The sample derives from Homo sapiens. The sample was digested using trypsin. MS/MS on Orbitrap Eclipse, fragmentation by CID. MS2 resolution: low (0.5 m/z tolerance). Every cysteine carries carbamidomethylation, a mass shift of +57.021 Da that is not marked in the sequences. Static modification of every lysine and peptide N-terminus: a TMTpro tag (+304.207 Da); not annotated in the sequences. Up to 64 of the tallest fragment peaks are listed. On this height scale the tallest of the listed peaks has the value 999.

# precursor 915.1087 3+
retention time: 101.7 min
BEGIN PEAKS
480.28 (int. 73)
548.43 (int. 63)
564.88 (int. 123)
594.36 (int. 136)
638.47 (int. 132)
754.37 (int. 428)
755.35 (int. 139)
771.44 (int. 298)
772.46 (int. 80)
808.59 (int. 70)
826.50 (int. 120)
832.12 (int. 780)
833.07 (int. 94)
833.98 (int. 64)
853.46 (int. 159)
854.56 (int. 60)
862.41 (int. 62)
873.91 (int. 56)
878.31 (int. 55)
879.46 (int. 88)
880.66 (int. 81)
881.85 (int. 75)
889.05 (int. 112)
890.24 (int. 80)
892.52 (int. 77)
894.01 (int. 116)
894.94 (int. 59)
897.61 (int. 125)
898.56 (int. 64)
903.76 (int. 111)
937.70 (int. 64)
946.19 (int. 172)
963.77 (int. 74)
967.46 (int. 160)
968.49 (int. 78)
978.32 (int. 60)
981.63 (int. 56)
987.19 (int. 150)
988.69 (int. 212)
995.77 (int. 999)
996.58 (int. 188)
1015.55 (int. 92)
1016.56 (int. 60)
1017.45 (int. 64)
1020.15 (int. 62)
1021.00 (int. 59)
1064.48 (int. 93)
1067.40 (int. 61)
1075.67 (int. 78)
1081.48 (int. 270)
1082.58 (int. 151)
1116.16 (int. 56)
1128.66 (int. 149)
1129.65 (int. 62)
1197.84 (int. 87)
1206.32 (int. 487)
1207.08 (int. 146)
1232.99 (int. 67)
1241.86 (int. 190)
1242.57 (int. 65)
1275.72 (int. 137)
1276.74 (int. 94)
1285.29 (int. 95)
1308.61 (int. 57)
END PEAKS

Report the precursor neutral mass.
Take the m/z, subtract 1.00728, multiply what remains by 3, and you get 2742.304 Da.

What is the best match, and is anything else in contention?
FSTMPFLFCNINNVCNFASR [very strong]

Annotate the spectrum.
- 480.28: y4
- 564.88: b7²⁺
- 594.36: y5
- 754.37: y6
- 755.35: y6+i
- 771.44: b4
- 772.46: b4+i
- 808.59: y13²⁺
- 832.12: b11²⁺
- 853.46: y7
- 854.56: y7+i
- 889.05: b12²⁺
- 946.19: b13²⁺
- 967.46: y8
- 968.49: y8+i
- 987.19: y16²⁺
- 995.77: b14²⁺
- 1015.55: b6
- 1016.56: b6+i
- 1064.48: y9-NH3
- 1075.67: b15²⁺
- 1081.48: y9
- 1082.58: y9+i
- 1128.66: b7
- 1129.65: b7+i
- 1206.32: b17²⁺
- 1241.86: b18²⁺
- 1275.72: b8
- 1276.74: b8+i
- 1285.29: b19²⁺
- 1308.61: y11

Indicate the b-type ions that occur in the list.
b4, b6, b7, b8, b11, b12, b13, b14, b15, b17, b18 and b19.